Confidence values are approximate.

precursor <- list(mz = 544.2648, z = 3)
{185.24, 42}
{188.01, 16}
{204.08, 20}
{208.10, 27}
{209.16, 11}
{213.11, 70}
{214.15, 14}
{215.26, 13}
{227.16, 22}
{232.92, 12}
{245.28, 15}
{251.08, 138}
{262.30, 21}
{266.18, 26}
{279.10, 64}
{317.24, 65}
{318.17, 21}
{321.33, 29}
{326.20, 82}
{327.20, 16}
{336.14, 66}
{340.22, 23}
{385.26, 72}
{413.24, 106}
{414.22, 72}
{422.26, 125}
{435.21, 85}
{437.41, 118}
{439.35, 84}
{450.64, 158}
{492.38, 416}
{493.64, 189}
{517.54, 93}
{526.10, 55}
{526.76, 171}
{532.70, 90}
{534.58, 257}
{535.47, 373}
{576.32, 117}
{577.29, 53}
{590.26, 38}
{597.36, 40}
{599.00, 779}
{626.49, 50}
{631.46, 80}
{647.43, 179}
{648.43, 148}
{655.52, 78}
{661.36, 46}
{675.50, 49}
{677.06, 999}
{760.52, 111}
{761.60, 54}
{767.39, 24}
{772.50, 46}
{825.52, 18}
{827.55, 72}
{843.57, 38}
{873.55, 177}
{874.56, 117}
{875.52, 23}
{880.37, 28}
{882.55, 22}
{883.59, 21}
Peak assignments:
| m/z | ion |
|---|---|
| 517.54 | y9++ |
| 599.00 | y10++ |
| 677.06 | y12++ |
| 279.10 | b2+ |
| 336.14 | b3+ |
| 435.21 | b4+ |
| 251.08 | a2+ |
Top hit: DYGVYLEDSGHTLR(+6.02) - possible
Precursor neutral mass: 1629.773 Da

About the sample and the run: This sample is of Homo sapiens origin. Sample conditions: strain: Flp-In T-REx 293; material: cells; time: 3 h induction. The sample was digested using trypsin. What were the spectra measured on? LTQ Orbitrap Elite. The fragment scans are low resolution (about ±0.5 m/z).